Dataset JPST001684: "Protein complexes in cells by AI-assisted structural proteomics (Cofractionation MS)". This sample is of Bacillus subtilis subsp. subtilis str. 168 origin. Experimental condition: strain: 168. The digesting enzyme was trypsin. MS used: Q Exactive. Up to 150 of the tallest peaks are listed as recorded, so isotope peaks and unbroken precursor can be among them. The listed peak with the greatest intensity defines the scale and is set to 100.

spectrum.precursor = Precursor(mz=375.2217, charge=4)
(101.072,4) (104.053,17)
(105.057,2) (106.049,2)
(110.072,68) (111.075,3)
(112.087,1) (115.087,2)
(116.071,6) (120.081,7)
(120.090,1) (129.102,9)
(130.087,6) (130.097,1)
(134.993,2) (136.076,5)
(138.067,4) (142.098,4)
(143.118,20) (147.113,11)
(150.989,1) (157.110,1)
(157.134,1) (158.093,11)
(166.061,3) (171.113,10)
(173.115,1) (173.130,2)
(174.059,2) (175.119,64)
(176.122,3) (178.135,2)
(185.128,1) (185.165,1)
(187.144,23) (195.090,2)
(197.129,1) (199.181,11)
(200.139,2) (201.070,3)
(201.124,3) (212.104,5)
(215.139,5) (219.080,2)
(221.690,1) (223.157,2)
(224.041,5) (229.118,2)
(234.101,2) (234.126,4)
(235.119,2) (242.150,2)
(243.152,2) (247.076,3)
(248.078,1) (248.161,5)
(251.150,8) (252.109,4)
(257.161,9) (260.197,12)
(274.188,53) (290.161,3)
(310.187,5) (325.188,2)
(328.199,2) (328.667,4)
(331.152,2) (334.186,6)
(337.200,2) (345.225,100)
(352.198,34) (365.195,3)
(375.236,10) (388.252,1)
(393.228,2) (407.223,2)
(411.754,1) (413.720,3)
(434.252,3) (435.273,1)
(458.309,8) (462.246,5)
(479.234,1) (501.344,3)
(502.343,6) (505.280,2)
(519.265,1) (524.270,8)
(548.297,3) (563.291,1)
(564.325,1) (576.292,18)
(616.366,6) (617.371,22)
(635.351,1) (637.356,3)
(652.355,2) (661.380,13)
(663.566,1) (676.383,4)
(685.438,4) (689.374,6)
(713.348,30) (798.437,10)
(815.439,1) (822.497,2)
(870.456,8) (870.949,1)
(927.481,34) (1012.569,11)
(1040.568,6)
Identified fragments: y1 +R (175.119); y2 +V (274.188); y3 +A (345.225); y3(2+) (173.115); y4 +L (458.309); y7 +GGL (685.438); y8 +H (822.497); y8(2+) (411.754); b2 +TL (215.139); b3 +H (352.198); b5 +PN (563.291); b6 +I (676.383); b7(2+) +H (407.223); b8 +G (870.456); b9 +G (927.481); b10 +L (1040.568); y1-H2O (157.110); y1-NH3 (158.093); y2-NH3 (257.161); y3-NH3 (328.199); b2-H2O (197.129); b3-H2O (334.186); a2 (187.144); a10 (1012.569); int(GL-CO) (143.118); int(LA-CO) (157.134); int(GL) (171.113); int(LA) (185.128); int(HG) (195.090); int(PN) (212.104); int(LH-CO) (223.157); int(HP) (235.119); int(LH) (251.150); int(HGG) (252.109); int(PNI) (325.188); int(NIH) (365.195); int(LHPN) (462.246); int(PNIHG) (519.265); int(PNIHGG) (576.292); immonium H (110.072); immonium R-NH3 (112.087); immonium H+i (111.075); y1+i (176.122)
Peptide candidates:
1. TLHPNIHGGLLAVR [99%]
Modifications: none | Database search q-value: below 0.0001 | Protein: Bifunctional purine biosynthesis protein PurH (purH, P12048) | Neutral mass: 1496.858 Da